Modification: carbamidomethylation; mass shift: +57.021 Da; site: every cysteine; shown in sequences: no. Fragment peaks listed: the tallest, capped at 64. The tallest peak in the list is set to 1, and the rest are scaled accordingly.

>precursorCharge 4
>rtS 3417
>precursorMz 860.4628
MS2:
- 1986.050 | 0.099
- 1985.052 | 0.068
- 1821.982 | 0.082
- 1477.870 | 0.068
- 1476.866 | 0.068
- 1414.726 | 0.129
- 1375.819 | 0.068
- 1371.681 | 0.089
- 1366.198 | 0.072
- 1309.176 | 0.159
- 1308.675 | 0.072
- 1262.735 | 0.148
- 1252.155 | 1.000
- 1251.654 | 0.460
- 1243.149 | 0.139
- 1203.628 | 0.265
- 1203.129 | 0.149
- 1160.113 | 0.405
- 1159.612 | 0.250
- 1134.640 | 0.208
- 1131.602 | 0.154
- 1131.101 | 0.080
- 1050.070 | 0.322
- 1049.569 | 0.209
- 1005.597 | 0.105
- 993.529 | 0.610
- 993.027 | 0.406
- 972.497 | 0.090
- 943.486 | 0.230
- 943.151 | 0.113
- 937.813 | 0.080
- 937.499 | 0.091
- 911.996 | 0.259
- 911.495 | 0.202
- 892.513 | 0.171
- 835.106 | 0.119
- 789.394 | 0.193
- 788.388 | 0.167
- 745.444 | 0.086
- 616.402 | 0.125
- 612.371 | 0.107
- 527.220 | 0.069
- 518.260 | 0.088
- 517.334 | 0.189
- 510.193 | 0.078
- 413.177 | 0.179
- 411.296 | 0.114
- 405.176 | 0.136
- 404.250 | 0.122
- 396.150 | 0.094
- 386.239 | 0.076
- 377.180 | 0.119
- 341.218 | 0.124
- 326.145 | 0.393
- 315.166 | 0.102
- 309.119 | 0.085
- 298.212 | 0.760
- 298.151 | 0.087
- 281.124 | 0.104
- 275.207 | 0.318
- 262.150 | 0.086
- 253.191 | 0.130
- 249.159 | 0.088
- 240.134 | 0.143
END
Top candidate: AIIINSPNNPSGYIYSEETLKEIFEVLEKK
Confidence: probable, 90%
Other contenders: n/a
Modifications: none
Theoretical neutral mass: 3437.7970 Da
Intensity explained: 82%
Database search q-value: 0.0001
Protein's organism: Acetivibrio thermocellus
Measured neutral mass: 3437.822 Da
Stretches of unproven order: A1-I3, N5-S6, P7-N8, S16-E18
What each peak is: y2 at 275.21, y3 at 404.25, y4 at 517.33, y5 at 616.40, y6 at 745.44, y7 at 892.51, y8 at 1005.60, y9 at 1134.64, y10 at 1262.74, y11 at 1375.82, y12 at 1476.87, y15 at 1821.98, y15 2+ at 911.50, y16 at 1985.05, y16 2+ at 993.03, y17 2+ at 1049.57, y18 2+ at 1131.10, y19 2+ at 1159.61, y20 2+ at 1203.13, y21 2+ at 1251.65, y22 2+ at 1308.68, y24 3+ at 943.15, b3 at 298.21, b4 at 411.30, b6 at 612.37, y3-H2O at 386.24, y21-NH3 2+ at 1243.15, int. INS at 315.17, int. PNN at 326.15, int. IIN at 341.22, int. PSGY at 405.18, int. NSPN at 413.18, int. PSGYI at 518.26, y15 2+ iso1 at 912.00, y24 3+ iso1 at 943.49, y16 2+ iso1 at 993.53, y17 2+ iso1 at 1050.07, y18 2+ iso1 at 1131.60, y19 2+ iso1 at 1160.11, y20 2+ iso1 at 1203.63, y21 2+ iso1 at 1252.16, y22 2+ iso1 at 1309.18, y12 iso1 at 1477.87, y16 iso1 at 1986.05

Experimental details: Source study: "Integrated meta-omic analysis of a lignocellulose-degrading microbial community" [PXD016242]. Sample conditions: organism: SEM1b microbial consortium (Ruminiclostridium thermocellum, Coprothermobacter proteolyticus, Methanothermobacter thermautotrophicus and others); material: cells from culture; medium: spruce cellulose medium; time: 13 h. Digestion of the proteins employed trypsin. Instrument = Q Exactive; fragmentation = HCD.